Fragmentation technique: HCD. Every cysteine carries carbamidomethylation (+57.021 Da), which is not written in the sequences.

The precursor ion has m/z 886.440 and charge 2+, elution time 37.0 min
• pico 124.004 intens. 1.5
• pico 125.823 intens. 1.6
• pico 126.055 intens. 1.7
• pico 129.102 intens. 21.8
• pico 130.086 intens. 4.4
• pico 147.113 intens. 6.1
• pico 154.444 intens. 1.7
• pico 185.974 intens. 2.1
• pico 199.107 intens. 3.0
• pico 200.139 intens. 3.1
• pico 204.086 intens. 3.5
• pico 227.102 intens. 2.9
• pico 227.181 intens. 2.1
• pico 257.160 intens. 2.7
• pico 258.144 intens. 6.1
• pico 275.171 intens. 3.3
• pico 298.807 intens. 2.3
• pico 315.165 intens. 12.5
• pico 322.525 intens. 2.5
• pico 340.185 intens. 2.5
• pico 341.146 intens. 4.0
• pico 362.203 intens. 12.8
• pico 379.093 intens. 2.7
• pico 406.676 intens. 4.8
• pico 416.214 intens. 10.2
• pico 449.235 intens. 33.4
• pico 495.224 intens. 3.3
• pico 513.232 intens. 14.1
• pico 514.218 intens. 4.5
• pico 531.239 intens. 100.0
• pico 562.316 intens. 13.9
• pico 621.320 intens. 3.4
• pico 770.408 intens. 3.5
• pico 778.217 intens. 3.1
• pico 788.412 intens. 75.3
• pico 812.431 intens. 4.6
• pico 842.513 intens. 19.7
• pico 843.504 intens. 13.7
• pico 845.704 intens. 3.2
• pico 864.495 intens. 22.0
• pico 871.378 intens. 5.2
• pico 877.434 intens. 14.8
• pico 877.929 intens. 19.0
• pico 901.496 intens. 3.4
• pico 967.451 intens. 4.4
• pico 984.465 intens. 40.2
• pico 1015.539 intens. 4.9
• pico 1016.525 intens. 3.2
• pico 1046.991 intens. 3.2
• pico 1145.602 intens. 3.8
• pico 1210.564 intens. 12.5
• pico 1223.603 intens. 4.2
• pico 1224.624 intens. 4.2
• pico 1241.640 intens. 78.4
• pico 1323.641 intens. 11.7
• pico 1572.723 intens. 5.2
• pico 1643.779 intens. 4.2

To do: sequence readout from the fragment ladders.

The neutral mass is 1770.865 Da for the 2+ precursor at m/z 886.440.

Starting from water plus a proton (19.018), the y series reads from the C-terminus:
y1 147.113: +128.095 = K
y2 275.171: +128.058 = Q
y3 362.203: +87.032 = S
y4 449.235: +87.032 = S
y5 562.316: +113.081 = L/I
y7 788.412: +226.096 = a gap that may be E + P (this step gives no order)
y8 901.496: +113.084 = L/I
y9 1015.539: +114.043 = N
y11 1241.640: +226.101 = a gap that may be E + P (this step gives no order)
y? 1572.723: +331.083 = an open gap
y? 1643.779: +71.056 = A
Delta mass, final y ion to intact peptide (MH+): 128.09 = K

The b ions, taken from the N-terminus, build up from a proton (1.007):
b2 200.139: +199.132 = a gap that may be A + K (this step gives no order)
b3 315.165: +115.026 = D
b4 416.214: +101.049 = T
b5 531.239: +115.025 = D
b? 871.378: +340.139 = an open gap
b? 984.465: +113.087 = L/I
b? 1210.564: +226.099 = a gap that may be E + P (this step gives no order)
b? 1323.641: +113.077 = L/I

Putting the steps together: KADTD<gap 226.101>NL<gap 226.099>LSSQK. This is not a full sequence. Each L may be isoleucine.

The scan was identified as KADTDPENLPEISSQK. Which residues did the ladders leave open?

PE weighs 226.095, for the gap of 226.101.
PE weighs 226.095, for the gap of 226.099.
Its calculated mass is 1770.864 Da, and the precursor gives 1770.865.

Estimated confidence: confident
Assignments:
y1-H2O 129.102
y1-NH3 130.086
y1 147.113
int PE-CO 199.107
b2 200.139
int PE 227.102
y2-H2O 257.160
y2-NH3 258.144
y2 275.171
b3 315.165
int LPE 340.185
int PEN 341.146
y3 362.203
b4 416.214
y4 449.235
b5-H2O 513.232
b5-NH3 514.218
b5 531.239
y5 562.316
y11^2 621.320
y7-H2O 770.408
y7 788.412
b8 871.378
precursor-H2O^2 877.434
precursor-NH3^2 877.929
y8 901.496
b9 984.465
y9 1015.539
b11 1210.564
y11 1241.640
b12 1323.641
y14 1572.723
y15 1643.779